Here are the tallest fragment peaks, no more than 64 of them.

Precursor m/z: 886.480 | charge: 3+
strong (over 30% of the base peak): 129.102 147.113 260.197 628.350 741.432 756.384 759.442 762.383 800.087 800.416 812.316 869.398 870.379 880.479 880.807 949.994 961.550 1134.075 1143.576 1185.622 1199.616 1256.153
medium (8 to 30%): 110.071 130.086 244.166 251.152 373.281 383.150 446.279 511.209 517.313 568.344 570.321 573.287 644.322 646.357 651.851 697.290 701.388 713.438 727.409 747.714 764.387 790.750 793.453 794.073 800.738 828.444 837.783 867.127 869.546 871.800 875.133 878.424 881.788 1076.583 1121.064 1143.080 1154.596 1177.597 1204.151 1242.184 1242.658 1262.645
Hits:
  TINRLEKFHYVPREDGGNGTLLK (probable, 90%)
Calculated mass: 2656.4085 Da
Matched intensity: 42%
Cleavages seen: 8 of 22
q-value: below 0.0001
Protein: Glycoside hydrolase family 31 (Amuc_1008, B2UQU9)
Protein positions: 997-1019
Species: Akkermansia muciniphila
Precursor neutral mass: 2656.418 Da
Peak identities:
m/z 147.11: y1
m/z 260.20: y2
m/z 373.28: y3
m/z 759.44: y8
m/z 727.41: b6
m/z 570.32: b9++
m/z 651.85: b10++
m/z 701.39: b11++
m/z 949.99: b15++
m/z 1143.08: b20++
m/z 1199.62: b21++
m/z 1256.15: b22++
m/z 129.10: y1-H2O
m/z 130.09: y1-NH3
m/z 741.43: y8-H2O
m/z 1134.08: b20-H2O++
m/z 880.48: precursor-H2O+++
m/z 880.81: precursor-NH3+++
m/z 110.07: immonium H
m/z 1143.58: b20++ iso1

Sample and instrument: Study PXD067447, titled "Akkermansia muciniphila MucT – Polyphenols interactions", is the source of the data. The sample was taken from Akkermansia muciniphila ATCC BAA-835. Recorded for this sample: strain: MucT (ATCC BAA-835); material: cells; medium: basal medium; treatment: vehicle control; time: 12 h. The protein sample was treated with trypsin for digestion. Measured on Orbitrap Exploris 480 (HCD).